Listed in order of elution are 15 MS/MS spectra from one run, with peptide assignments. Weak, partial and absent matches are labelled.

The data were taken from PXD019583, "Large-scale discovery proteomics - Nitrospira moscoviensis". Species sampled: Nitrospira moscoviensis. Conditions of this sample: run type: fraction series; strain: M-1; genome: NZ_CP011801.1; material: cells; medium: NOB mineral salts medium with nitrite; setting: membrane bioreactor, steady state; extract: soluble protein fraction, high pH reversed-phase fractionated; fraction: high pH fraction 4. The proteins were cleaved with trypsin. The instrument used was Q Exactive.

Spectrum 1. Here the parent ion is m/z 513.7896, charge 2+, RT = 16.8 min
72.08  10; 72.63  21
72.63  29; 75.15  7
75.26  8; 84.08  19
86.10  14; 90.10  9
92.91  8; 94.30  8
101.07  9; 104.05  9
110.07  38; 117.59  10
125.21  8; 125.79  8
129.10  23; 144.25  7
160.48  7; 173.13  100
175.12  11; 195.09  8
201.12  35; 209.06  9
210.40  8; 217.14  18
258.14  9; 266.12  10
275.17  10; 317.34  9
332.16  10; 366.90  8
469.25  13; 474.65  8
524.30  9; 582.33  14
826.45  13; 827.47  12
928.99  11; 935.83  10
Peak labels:
a2: 173.13
imm H: 110.07
b2: 201.12
y1-H2O: 129.10
imm K-NH3: 84.08
imm L/I: 86.10
y5: 582.33
y7: 826.45
y4: 469.25
imm V: 72.08
y2: 275.17
b3: 332.16
int. HQ: 266.12
y2-NH3: 258.14
imm Q: 101.07
imm M: 104.05
int. GH: 195.09
Peptide candidates:
  TVMIIGHQK | 99%
Theoretical neutral mass: 1025.5692 Da
Residues whose order the peaks leave open: T1-V2, G6-H7, Q8-K9

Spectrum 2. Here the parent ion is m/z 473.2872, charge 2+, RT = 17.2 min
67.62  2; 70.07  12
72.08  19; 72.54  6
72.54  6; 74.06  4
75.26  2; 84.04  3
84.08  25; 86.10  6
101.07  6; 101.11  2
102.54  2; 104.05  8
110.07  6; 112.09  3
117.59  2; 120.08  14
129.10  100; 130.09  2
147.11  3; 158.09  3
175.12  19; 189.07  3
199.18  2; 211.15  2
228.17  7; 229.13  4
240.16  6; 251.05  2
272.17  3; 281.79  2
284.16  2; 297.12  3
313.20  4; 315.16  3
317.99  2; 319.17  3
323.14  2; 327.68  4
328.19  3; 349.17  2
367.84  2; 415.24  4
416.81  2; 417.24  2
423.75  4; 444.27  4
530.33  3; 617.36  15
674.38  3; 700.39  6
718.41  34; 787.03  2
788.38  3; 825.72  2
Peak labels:
y6: 718.41
imm K-NH3: 84.08
imm V: 72.08
y1: 175.12
y5: 617.36
b2: 228.17
imm L/I: 86.10
y6-H2O: 700.39
b6-NH3^2: 313.20
imm T: 74.06
y7-NH3^2: 415.24
y7^2: 423.75
y1-NH3: 158.09
imm R-NH3: 112.09
y4: 530.33
imm E-H2O: 84.04
y3: 417.24
imm K: 101.11
b2-NH3: 211.15
Peptide candidates:
  VKTSLLER | 99%
Theoretical neutral mass: 944.5655 Da
Residues whose order the peaks leave open: L6-E7

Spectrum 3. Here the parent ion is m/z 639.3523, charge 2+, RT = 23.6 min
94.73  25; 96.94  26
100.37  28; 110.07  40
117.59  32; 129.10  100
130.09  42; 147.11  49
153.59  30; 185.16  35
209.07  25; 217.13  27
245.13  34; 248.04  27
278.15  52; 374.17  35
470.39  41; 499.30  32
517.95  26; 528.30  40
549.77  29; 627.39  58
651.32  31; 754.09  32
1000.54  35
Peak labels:
y1-H2O: 129.10
b5: 627.39
y2: 278.15
y1: 147.11
y1-NH3: 130.09
int. PFE: 374.17
b8: 1000.54
b4: 499.30
y5: 651.32
Peptide candidates:
  RTLQKPFEMK | 90%
Theoretical neutral mass: 1276.6962 Da
Residues whose order the peaks leave open: R1-Q4, P6-E8

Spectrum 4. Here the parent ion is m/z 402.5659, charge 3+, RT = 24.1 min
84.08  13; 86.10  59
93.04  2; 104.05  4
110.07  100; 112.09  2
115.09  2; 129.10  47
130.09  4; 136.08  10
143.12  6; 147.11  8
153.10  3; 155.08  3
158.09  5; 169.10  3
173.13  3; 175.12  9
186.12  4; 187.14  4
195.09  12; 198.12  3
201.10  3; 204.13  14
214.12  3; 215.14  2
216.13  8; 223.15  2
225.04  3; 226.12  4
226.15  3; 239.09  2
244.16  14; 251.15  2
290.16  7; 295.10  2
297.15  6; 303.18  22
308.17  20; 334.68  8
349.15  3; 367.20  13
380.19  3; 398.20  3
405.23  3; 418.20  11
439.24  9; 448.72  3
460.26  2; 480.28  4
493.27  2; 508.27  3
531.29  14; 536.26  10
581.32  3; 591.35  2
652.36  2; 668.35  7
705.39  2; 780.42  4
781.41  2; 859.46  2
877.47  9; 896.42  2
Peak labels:
imm L/I: 86.10
y1-H2O: 129.10
y2: 204.13
imm K-NH3: 84.08
y3: 367.20
imm Y: 136.08
y9: 877.47
y9^2: 439.24
y1: 147.11
int. PGAA: 297.15
int. PGA: 226.12
y8: 780.42
y2-H2O: 186.12
y1-NH3: 130.09
y4: 480.28
y5: 581.32
int. PGAAT: 398.20
a2: 173.13
y7-H2O: 705.39
b10-NH3^2: 493.27
y9-H2O: 859.46
y6: 652.36
Peptide candidates:
  LSKPGAATIYGK | 99%
Theoretical neutral mass: 1204.6816 Da
Residues whose order the peaks leave open: L1-K3, G5-A6
Likely also present: HGIPMHLDGAR, 3+, precursor 401.87. Ions: y1 175.12, b2 195.09, y3 303.18, b3 308.17, b4 405.23, y4 418.20, y5 531.29, b5 536.26, y6 668.35

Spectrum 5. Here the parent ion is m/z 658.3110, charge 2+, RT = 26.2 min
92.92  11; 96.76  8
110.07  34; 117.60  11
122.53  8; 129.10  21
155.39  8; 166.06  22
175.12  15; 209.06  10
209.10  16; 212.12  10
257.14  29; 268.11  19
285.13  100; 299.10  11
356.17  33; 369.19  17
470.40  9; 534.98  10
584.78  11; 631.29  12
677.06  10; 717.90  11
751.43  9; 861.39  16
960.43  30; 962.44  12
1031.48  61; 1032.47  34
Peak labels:
b2: 285.13
y9: 1031.48
imm H: 110.07
b3: 356.17
a2: 257.14
y3-NH3: 369.19
int. HA: 209.10
y7: 861.39
y1: 175.12
y5: 631.29
y10^2: 584.78
Peptide candidates:
  FHAVETNMPNR | 99%
Theoretical neutral mass: 1314.6139 Da
Residues whose order the peaks leave open: E5-T6, N7-N10

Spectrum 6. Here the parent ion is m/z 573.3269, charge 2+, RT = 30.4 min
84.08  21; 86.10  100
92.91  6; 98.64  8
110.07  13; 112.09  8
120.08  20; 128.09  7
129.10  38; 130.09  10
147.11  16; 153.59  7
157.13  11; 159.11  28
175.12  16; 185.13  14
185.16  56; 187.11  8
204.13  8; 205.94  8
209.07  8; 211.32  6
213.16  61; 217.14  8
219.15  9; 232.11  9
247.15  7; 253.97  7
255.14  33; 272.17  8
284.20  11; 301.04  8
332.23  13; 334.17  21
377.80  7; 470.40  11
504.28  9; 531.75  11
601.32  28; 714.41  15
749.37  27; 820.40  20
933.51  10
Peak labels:
imm L/I: 86.10
b2: 213.16
a2: 185.16
y1-H2O: 129.10
y8: 749.37
imm K-NH3: 84.08
y1: 147.11
int. IA: 185.13
int. VIA: 284.20
int. IA-CO: 157.13
y1-NH3: 130.09
y10: 933.51
y5: 504.28
y2: 204.13
y2-NH3: 187.11
Peptide candidates:
  LVIAGTSSNVGK | 90%
Theoretical neutral mass: 1144.6452 Da
Residues whose order the peaks leave open: L1-V2, I3-A4, G5-S7, S8-V10

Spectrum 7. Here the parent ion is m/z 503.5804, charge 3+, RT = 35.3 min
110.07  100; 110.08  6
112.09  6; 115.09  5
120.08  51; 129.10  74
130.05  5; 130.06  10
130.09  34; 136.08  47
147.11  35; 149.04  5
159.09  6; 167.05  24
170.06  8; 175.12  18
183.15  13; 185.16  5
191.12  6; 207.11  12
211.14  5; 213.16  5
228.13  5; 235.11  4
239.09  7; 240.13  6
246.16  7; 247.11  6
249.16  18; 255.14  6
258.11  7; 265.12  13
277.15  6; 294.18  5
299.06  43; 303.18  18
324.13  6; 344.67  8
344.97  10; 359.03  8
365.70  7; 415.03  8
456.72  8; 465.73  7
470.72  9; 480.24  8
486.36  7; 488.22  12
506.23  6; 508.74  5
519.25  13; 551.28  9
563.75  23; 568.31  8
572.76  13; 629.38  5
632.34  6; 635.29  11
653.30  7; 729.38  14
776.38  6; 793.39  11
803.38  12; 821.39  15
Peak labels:
imm H: 110.07
y1-H2O: 129.10
imm F: 120.08
imm Y: 136.08
y1: 147.11
y1-NH3: 130.09
b10-H2O^2: 563.75
b7: 821.39
a2: 265.12
b10^2: 572.76
b7-H2O: 803.38
b4-H2O: 488.22
b5-H2O: 635.29
b8-H2O^2: 470.72
y5: 551.28
y6^2: 344.67
y4: 480.24
int. ADA: 258.11
b5: 653.30
imm R-NH3: 112.09
y2-NH3: 277.15
int. HAD: 324.13
b4: 506.23
y2: 294.18
Peptide candidates:
  EYGRFPAHADAFK | 99%
Theoretical neutral mass: 1507.7208 Da
Residues whose order the peaks leave open: E1-R4, P6-A7

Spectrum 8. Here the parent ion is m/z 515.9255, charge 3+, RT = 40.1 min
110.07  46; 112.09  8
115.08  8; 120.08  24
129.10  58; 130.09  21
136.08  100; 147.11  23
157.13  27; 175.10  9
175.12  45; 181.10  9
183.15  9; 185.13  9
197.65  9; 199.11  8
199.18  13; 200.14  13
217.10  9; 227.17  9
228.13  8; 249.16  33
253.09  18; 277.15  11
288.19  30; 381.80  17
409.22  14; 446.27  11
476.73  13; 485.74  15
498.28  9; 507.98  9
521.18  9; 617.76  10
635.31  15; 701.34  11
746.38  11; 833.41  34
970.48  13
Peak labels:
imm Y: 136.08
imm H: 110.07
y1: 175.12
y8: 833.41
a2: 249.16
int. AL-CO: 157.13
int. DH: 253.09
y12^2: 635.31
y9^2: 485.74
y9: 970.48
y9-H2O^2: 476.73
b2: 277.15
y4: 446.27
y7: 746.38
int. AL: 185.13
imm R-NH3: 112.09
Peptide candidates:
  IYALDHSNDAALSR | 90%
Theoretical neutral mass: 1544.7583 Da
Residues whose order the peaks leave open: I1-Y2, A3-D5, N8-A10, A11-S13

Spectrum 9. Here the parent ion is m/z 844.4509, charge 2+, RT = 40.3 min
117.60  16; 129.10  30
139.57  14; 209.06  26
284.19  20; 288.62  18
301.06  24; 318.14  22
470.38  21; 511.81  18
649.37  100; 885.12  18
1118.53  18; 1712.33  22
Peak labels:
y6: 649.37
y1-H2O: 129.10
int. PGY: 318.14
b3: 284.19
Peptide candidates:
  GLIASTGPQVDPGYKGK | 60%

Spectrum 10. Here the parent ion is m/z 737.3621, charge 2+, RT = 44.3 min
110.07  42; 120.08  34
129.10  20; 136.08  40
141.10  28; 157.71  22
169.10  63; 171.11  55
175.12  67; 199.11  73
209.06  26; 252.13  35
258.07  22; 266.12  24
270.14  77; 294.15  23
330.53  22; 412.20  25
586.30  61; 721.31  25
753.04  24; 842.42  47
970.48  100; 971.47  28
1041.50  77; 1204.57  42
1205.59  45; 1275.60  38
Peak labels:
y9: 970.48
y10: 1041.50
b3: 270.14
b2: 199.11
y1: 175.12
int. PA: 169.10
y4: 586.30
a2: 171.11
y7: 842.42
y11: 1204.57
imm Y: 136.08
y12: 1275.60
b3-H2O: 252.13
int. PA-CO: 141.10
Peptide candidates:
  TPAYAGAGAQPWQR | 90%
Theoretical neutral mass: 1472.7161 Da
Residues whose order the peaks leave open: T1-P2, G6-A7, G8-Q10, P11-Q13

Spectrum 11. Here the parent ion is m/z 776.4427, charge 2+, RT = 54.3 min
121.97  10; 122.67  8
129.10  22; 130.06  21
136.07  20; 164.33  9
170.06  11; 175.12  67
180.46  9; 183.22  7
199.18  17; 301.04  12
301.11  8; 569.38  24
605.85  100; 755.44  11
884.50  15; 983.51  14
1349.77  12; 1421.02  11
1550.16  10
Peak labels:
y11^2: 605.85
y1: 175.12
y5: 569.38
a2: 199.18
y8: 884.50
b9: 983.51
y7: 755.44
Peptide candidates:
  ILDGLREGEPVVVR | 90%
Theoretical neutral mass: 1550.8780 Da
Residues whose order the peaks leave open: I1-D3, G4-R6, G8-E9, P10-V13

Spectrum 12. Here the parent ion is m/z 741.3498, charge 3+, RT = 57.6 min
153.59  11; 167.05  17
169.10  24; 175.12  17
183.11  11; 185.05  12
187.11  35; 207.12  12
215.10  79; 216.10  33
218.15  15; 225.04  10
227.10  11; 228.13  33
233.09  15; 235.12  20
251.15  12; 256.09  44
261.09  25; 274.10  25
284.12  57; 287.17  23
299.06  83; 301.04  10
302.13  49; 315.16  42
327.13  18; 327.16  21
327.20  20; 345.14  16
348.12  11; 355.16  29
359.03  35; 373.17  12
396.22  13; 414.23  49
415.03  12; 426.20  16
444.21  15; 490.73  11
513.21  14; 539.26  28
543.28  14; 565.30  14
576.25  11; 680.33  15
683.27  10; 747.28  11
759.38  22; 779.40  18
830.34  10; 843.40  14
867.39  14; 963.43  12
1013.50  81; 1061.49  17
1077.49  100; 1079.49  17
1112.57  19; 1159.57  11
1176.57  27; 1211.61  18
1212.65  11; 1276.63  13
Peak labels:
y9: 1077.49
y9-CH4SO: 1013.50
b2: 215.10
b3-H2O: 284.12
b3: 302.13
int. DSA-H2O: 256.09
int. SGAV: 315.16
a2: 187.11
int. SGA: 216.10
int. GAV: 228.13
b4-H2O: 355.16
y9^2: 539.26
y10: 1176.57
int. DSA: 274.10
int. GAVV: 327.20
y10-CH4SO: 1112.57
y7-CH4SO: 779.40
int. ESGA: 345.14
y2: 218.15
y6: 680.33
y7: 843.40
y5: 565.30
b4: 373.17
y8-NH3: 963.43
y8^2: 490.73
int. MES: 348.12
int. PHYDSM[Oxidation]: 747.28
b9-H2O: 830.34
Peptide candidates:
  VDSAMESGAVVVPHYDSM[Oxidation]IAK | 99%
Theoretical neutral mass: 2221.0395 Da
Residues whose order the peaks leave open: V1-D2, M5-V11, S17-I19, A20-K21

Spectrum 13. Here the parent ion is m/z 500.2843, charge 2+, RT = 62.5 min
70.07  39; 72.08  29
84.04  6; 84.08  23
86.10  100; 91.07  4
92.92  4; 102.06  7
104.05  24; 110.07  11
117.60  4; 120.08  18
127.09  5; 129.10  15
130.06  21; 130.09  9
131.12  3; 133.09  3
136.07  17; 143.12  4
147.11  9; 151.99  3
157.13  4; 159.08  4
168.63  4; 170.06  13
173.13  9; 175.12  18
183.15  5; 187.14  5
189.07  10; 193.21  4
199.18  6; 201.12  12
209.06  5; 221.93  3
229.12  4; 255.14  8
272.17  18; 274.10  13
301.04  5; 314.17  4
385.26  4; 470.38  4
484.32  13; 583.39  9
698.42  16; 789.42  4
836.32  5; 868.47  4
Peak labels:
imm L/I: 86.10
imm P: 70.07
imm V: 72.08
imm M: 104.05
y1: 175.12
y2: 272.17
y6: 698.42
y4: 484.32
int. LD-CO: 201.12
b2: 189.07
y5: 583.39
y2-NH3: 255.14
int. LD: 229.12
int. DVV: 314.17
y3: 385.26
Peptide candidates:
  MGLDVVIPR | 99%
Theoretical neutral mass: 998.5583 Da
Residues whose order the peaks leave open: M1-G2

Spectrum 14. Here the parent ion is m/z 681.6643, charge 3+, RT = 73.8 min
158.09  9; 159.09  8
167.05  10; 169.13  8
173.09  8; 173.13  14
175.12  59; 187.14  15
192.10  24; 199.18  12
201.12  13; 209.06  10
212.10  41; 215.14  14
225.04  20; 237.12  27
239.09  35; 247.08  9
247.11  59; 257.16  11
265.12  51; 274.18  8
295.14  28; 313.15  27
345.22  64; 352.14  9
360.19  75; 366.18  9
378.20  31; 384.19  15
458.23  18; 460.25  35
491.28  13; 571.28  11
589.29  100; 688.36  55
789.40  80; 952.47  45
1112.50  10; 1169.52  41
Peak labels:
y5: 589.29
y7: 789.40
b3-H2O: 360.19
y3: 345.22
y1: 175.12
b2-H2O: 247.11
y6: 688.36
b2: 265.12
y8: 952.47
y10: 1169.52
int. PN: 212.10
y4: 460.25
b3: 378.20
int. PNT-H2O: 295.14
a2: 237.12
int. PNT: 313.15
int. TI-CO: 187.14
int. TV-CO: 173.13
int. TI: 215.14
int. TV: 201.12
b4: 491.28
y2-NH3: 257.16
y5-H2O: 571.28
y9: 1112.50
y1-NH3: 158.09
int. TA: 173.09
y2: 274.18
Peptide candidates:
  YTILPNTAGC[Carbamidomethyl]YTVEDAVR | 99%
Theoretical neutral mass: 2041.9779 Da
Residues whose order the peaks leave open: Y1-T2, P5-A8

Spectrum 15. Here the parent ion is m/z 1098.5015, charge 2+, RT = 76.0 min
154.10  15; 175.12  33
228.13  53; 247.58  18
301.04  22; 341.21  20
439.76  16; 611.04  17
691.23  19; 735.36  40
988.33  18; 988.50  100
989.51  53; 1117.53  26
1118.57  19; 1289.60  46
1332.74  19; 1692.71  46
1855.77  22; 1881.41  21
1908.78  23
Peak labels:
y9: 988.50
b3: 228.13
y16: 1692.71
y12: 1289.60
y6: 735.36
y1: 175.12
y10: 1117.53
b19: 1908.78
y17: 1855.77
b4: 341.21
Peptide candidates:
  AGVIYSNSDGDEPGVAMNMLR | 90%
Theoretical neutral mass: 2194.9987 Da
Residues whose order the peaks leave open: A1-V3, S6-D9, G10-D11, P13-V15, A16-M19